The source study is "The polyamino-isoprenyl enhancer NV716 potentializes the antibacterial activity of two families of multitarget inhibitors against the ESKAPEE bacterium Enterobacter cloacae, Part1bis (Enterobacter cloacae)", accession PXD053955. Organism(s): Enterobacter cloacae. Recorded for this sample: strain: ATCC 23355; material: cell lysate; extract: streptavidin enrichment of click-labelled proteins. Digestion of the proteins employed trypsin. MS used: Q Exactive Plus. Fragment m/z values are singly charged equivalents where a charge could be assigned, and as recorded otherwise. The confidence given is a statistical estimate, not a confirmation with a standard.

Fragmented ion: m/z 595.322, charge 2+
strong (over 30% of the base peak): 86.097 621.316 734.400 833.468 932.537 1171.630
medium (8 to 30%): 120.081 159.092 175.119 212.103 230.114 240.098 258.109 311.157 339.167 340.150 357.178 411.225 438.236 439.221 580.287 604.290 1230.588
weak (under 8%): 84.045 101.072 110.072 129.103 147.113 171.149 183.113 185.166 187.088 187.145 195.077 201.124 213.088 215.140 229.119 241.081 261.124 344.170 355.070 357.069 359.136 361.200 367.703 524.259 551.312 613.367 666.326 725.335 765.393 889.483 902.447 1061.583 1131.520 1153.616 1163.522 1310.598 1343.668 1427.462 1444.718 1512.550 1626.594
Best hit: QEVVLPYWR - 0.99
Modifications: none
Calculated monoisotopic mass: 1188.6291 Da
Intensity explained: 67%
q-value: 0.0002
From protein: Adenylosuccinate lyase (purB, A0A7H8UI57)
Position in protein: 140-148
Species: Enterobacter cloacae
What each peak is: imm. E-H2O (84.045), imm. L/I (86.097), a1 (101.072), imm. W (159.092), y1 (175.119), internal EV-CO (201.124), internal EV (229.119), a2 (230.114), b2-H2O (240.098), b2-NH3 (241.081), b2 (258.109), internal PY (261.124), b3-H2O (339.167), b3-NH3 (340.150), y2-NH3 (344.170), b3 (357.178), y2 (361.200), y5^2+ (367.703), b4-H2O (438.236), b4-NH3 (439.221), y3 (524.259), y4-NH3 (604.290), y4 (621.316), y5 (734.400), y6 (833.468), y7 (932.537), y8 (1061.583)